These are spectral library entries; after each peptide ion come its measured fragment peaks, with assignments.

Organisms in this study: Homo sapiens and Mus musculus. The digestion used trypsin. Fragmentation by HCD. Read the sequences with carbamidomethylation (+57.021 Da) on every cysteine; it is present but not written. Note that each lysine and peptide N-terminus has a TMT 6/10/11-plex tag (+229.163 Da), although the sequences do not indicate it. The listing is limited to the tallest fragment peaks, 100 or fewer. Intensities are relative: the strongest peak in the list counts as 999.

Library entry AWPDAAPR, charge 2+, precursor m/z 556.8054
110.071	99	?
112.087	25	R-NH3 immonium
115.086	30	?
136.076	13	?
140.081	44	?
156.076	16	?
157.108	11	y1-H2O
158.092	58	y1-NH3
159.092	33	W immonium
173.149	18	?
175.119	160	y1
175.157	13	?
176.159	17	?
185.104	11	?
186.112	21	?
186.153	17	?
188.159	34	?
211.144	10	?
212.139	55	?
213.087	33	int(PD)
214.107	12	?
229.129	11	?
230.170	410	cleaved tag
237.134	16	?
245.181	15	?
248.180	126	?
254.160	12	y2-H2O
255.145	464	y2-NH3
262.150	14	?
272.171	150	y2
273.212	159	a1
278.675	31	?
284.124	54	int(PDA)
292.673	14	?
301.207	437	b1
301.247	13	?
306.705	24	?
315.259	11	?
317.200	14	?
326.182	38	y3-NH3
343.207	40	y3
343.254	23	?
350.186	24	?
355.161	57	int(PDAA)
360.245	22	?
376.275	126	?
399.167	14	int(WPD)
414.245	999	y4
436.233	10	?
443.294	17	?
447.313	15	?
452.202	19	?
459.291	134	a2
473.327	18	?
475.343	75	?
487.207	13	?
487.286	339	b2
489.358	12	?
498.235	11	?
512.247	17	y5-NH3
513.242	18	?
518.290	24	?
529.272	33	y5
535.797	11	?
541.237	21	?
547.797	17	precursor-H2O²⁺
584.332	10	b3
601.362	11	?
602.346	10	?
609.297	32	y6-NH3
612.401	20	?
618.758	16	?
626.324	213	y6
699.364	553	b4
716.379	11	?
742.408	22	a5
744.395	21	?
770.400	187	b5
812.402	109	y7
813.426	73	?
824.462	15	?
841.436	140	b6
883.438	74	?
929.476	20	?
937.453	13	?
938.460	29	?
940.462	22	?
954.475	134	?
955.478	236	?
958.484	168	?
1057.530	16	?
Conf.: 99%

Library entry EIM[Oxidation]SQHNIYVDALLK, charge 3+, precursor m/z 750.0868
110.070	382	H immonium
120.080	82	?
136.075	90	Y immonium
175.118	130	?
176.160	47	?
183.147	49	?
187.143	105	?
211.143	52	?
230.144	65	?
230.169	850	cleaved tag
248.180	246	?
252.108	94	?
273.211	51	?
315.259	62	?
320.714	283	?
321.155	55	?
326.144	45	?
331.216	180	a1
343.253	93	?
359.212	61	b1
376.274	549	y1
414.771	51	?
423.773	112	?
430.286	303	?
437.769	174	?
444.301	91	a2
454.245	113	?
457.745	56	?
458.280	48	?
472.247	183	?
473.329	56	?
476.281	88	?
486.244	117	b6²⁺
489.359	264	y2
497.279	63	?
499.344	55	?
502.292	78	?
505.320	88	?
511.266	330	?
515.371	91	?
520.753	75	?
529.265	142	?
530.804	70	?
543.264	633	b7²⁺
543.369	999	?
544.279	76	?
555.323	65	?
557.832	55	?
567.808	149	?
579.329	58	?
585.810	98	?
599.806	149	b8²⁺
602.446	146	y3
604.386	67	?
650.356	130	?
673.480	241	y4
681.342	85	b9²⁺
693.367	88	?
705.383	51	?
706.377	111	?
717.917	93	?
718.417	157	?
718.906	69	?
727.918	57	?
731.390	139	?
741.411	69	?
747.378	58	?
752.423	64	?
767.435	72	?
770.430	173	?
778.436	57	?
788.503	219	y5
834.423	208	b5
845.418	66	?
853.447	110	?
862.506	57	?
887.578	189	y6
895.474	62	?
903.969	49	?
932.450	53	?
960.007	49	?
960.502	101	?
971.479	50	b6
1001.539	65	?
1033.557	62	?
1046.548	72	?
1050.636	142	y7
1069.551	69	?
1090.585	52	?
1168.618	57	?
1187.638	134	?
1244.667	228	?
1245.675	278	?
1340.706	104	?
1341.719	143	?
1343.733	107	?
1344.726	112	?
1373.724	63	?
1374.718	152	?
1511.778	63	?
Conf.: 99%

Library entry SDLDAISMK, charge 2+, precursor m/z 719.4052
110.071	31	?
120.081	14	?
136.075	13	?
142.294	14	?
173.149	60	?
175.119	52	?
175.156	52	?
176.159	56	?
186.152	36	?
188.159	70	?
229.165	19	?
230.114	30	?
230.170	999	cleaved tag
248.180	40	?
289.207	59	a1
300.155	16	int(LDA)
301.208	14	?
301.244	43	?
313.245	21	?
315.260	46	?
317.202	124	b1
329.238	85	?
331.218	15	?
334.228	25	?
335.213	52	?
343.254	145	?
344.213	22	?
350.191	18	?
359.212	14	?
360.245	64	?
376.220	14	?
376.275	399	y1
393.232	19	?
414.221	16	b2-H2O
415.182	13	int(DLDA)
429.301	18	?
432.229	683	b2
436.224	16	?
437.224	25	?
440.224	15	?
457.297	85	?
462.328	36	?
473.328	28	?
475.346	15	?
490.323	176	?
491.276	13	?
492.287	22	?
507.316	221	y2
517.318	53	a3
545.313	116	b3
552.319	16	?
560.341	23	?
562.339	36	?
563.330	27	?
575.251	13	?
576.343	18	y3-H2O
578.335	21	?
588.348	88	?
593.348	16	?
594.348	566	y3
605.314	23	?
606.332	101	?
642.333	38	b4-H2O
660.340	945	b4
691.427	24	?
701.396	16	?
702.402	69	?
703.381	62	a5
704.398	35	?
707.432	162	y4
710.399	173	precursor-H2O²⁺
717.430	16	?
731.377	536	b5
778.469	476	y5
816.466	98	a6
826.452	16	b6-H2O
844.276	19	?
844.460	356	b6
849.450	16	?
893.496	166	y6
903.492	28	?
913.482	84	b7-H2O
931.494	181	b7
988.564	16	y7-H2O
1006.580	172	y7
1034.538	24	a8
1044.530	57	b8-H2O
1062.536	55	b8
1063.518	20	?
1079.576	19	?
1080.551	61	?
1121.600	85	y8
1190.594	21	?
1208.640	122	?
1250.658	15	?
1261.657	21	?
1262.663	55	?
1265.673	44	?
1279.677	207	?
1280.678	457	?
Conf.: 99%

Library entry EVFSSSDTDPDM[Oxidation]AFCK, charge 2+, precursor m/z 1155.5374
175.118	153	?
178.289	97	?
178.305	152	?
214.417	92	?
230.169	999	cleaved tag
331.218	310	a1
359.213	635	b1
376.275	302	y1
430.285	182	a2
443.910	85	?
458.282	434	b2
536.308	167	y2
587.319	144	?
593.312	499	?
604.338	97	?
605.354	258	b3
660.358	129	?
664.351	400	?
683.382	141	y3
692.385	135	b4
706.561	95	?
749.438	148	?
777.435	544	?
837.444	185	?
876.503	242	?
959.524	105	?
981.482	141	b7
1049.521	273	?
1050.532	296	?
1092.576	269	?
1115.564	110	?
1124.539	370	?
1197.545	270	b9
1198.549	335	b9 M+1
Conf.: 99%

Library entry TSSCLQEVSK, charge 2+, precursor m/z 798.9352
149.294	110	?
151.145	33	?
173.149	95	?
175.118	63	?
175.156	56	?
188.161	50	?
230.169	999	cleaved tag
240.098	43	?
240.985	45	?
243.277	41	?
248.179	65	?
287.191	94	?
301.207	190	?
303.222	100	a1
331.218	189	b1
376.276	211	y1
386.289	75	?
414.289	182	?
418.248	126	b2
463.307	366	y2
477.283	56	a3
485.365	58	?
505.283	133	b3
513.358	144	?
562.375	233	y3
585.640	59	?
628.386	340	?
637.318	144	a4
665.312	193	b4
685.410	143	?
691.420	188	y4
734.393	56	?
750.403	117	a5
778.392	133	b5
789.929	127	precursor-H2O²⁺
819.474	121	y5
906.453	238	b6
932.557	107	y6
1007.506	70	a7
1017.517	68	?
1035.493	307	b7
1134.559	164	b8
1135.583	62	?
1179.616	60	y8
1266.631	82	?
1303.010	49	?
1367.695	63	?
1368.680	63	?
1438.742	123	?
1439.739	317	?
1442.747	171	?
Conf.: 99%

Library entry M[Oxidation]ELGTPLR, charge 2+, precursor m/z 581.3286
158.092	14	y1-NH3
175.119	115	y1
183.149	16	?
211.144	14	?
230.170	73	cleaved tag
271.176	13	y2-NH3
313.207	14	?
368.229	59	y3-NH3
385.255	23	y3
388.239	31	?
442.249	32	b2-CH4SO
469.276	14	y4-NH3
471.775	31	?
478.278	21	?
506.310	109	?
514.289	27	?
527.317	61	?
535.816	11	?
540.323	24	?
543.324	17	y5
544.821	12	?
549.328	999	precursor-CH4SO²⁺
555.333	15	b3-CH4SO
572.323	11	precursor-H2O²⁺
573.815	24	?
597.334	23	?
612.355	34	b4-CH4SO
656.406	41	y6
669.377	18	?
685.405	26	?
695.390	19	?
713.401	70	b5-CH4SO
777.397	16	b5
785.447	27	y7
868.483	19	?
895.533	11	?
923.526	23	?
939.519	28	?
940.520	59	?
943.527	44	?
1004.536	13	?
Conf.: 99%